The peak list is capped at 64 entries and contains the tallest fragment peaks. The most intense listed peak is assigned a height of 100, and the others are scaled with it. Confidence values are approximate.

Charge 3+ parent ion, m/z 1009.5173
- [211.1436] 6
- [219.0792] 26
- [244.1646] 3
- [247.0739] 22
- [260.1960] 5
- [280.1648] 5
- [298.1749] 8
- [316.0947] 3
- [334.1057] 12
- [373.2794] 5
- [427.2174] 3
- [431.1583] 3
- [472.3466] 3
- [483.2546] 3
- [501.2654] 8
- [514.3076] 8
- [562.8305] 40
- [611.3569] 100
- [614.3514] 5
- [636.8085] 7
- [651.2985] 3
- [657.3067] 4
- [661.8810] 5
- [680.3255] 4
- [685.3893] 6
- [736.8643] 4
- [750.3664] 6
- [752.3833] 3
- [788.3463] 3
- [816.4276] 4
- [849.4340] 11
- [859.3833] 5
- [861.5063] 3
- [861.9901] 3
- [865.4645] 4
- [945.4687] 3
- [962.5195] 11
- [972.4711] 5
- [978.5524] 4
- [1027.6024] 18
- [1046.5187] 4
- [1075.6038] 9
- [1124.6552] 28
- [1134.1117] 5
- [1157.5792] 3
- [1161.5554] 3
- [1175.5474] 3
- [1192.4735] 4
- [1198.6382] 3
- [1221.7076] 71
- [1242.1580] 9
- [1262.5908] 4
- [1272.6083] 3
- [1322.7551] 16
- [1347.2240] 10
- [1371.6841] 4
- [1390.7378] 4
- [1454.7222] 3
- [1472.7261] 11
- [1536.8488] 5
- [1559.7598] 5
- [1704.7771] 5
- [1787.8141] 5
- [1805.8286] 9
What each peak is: 260.20 -> y2, 373.28 -> y3, 472.35 -> y4, 1027.60 -> y9, 514.31 -> y9^2+, 1124.66 -> y10, 562.83 -> y10^2+, 1221.71 -> y11, 611.36 -> y11^2+, 1322.76 -> y12, 661.88 -> y12^2+, 1536.85 -> y14, 1134.11 -> y21^2+, 1198.64 -> y22^2+, 1242.16 -> y23^2+, 1347.22 -> y25^2+, 1390.74 -> y26^2+, 247.07 -> b2, 334.11 -> b3, 431.16 -> b4, 1192.47 -> b11, 1704.78 -> b16, 1805.83 -> b17, 316.09 -> b3-H2O, 1787.81 -> b17-H2O, 219.08 -> a2, 211.14 -> int. PL, 280.16 -> int. SPL-H2O, 298.17 -> int. SPL, 427.22 -> int. PLSE, 651.30 -> int. PPPETE, 657.31 -> int. PLSETE
Best match: DMSPLSETEMALGKDVTPPPETEVVLIK
Estimated probability: 99%
PTMs: none | Formula: C132H220N30O46S2 | Theoretical neutral mass: 3025.5239 Da | Precursor error: +2.0 ppm | Matched intensity: 74% | Cleavages seen: 15 of 27

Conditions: Organisms in this study: Homo sapiens and Mus musculus. For digestion, trypsin was used. The instrument was Q Exactive.